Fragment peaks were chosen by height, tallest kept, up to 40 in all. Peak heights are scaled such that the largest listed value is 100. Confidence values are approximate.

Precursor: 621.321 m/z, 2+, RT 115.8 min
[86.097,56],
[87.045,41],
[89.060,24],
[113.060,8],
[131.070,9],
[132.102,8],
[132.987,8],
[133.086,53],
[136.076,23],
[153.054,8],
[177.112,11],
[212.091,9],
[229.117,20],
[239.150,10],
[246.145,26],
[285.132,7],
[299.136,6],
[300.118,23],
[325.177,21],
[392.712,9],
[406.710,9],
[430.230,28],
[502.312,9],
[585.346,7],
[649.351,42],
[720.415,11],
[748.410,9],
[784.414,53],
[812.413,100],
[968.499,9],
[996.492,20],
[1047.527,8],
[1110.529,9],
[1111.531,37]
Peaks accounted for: y1 +I 132.102 | y2 +N 246.145 | y4 +PS 430.230 | b4 502.312 | b5 +M(+15.99) 649.351 | b5++ 325.177 | b6 +Y 812.413 | b6++ 406.710 | b8 +PS 996.492 | b9 +N 1110.529 | y2-NH3 229.117 | b2-NH3 239.150 | b5-CH4SO 585.346 | b6-CH4SO 748.410 | a6 784.414 | a8 968.499 | int. PSN 299.136 | imm L/I 86.097 | imm Y 136.076
Possible sequences:
  VRVFM(+15.99)YPSNI | 0.99
Modifications: oxidation on M5; Monoisotopic mass: 1240.6274 Da; Order not shown by the fragments: V1-F4, P7-S8

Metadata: Sample source (organism): Arabidopsis thaliana. Conditions of this sample: material: seedling nuclei; time: 10 days old; genotype: DEK3 T313D-GFP (phospho-mimic); treatment: GFP immunoprecipitation; extract: anti-GFP pull-down of cross-linked nuclear extract. Proteins were subjected to digestion with trypsin. Instrument: Q Exactive (fragmentation by HCD).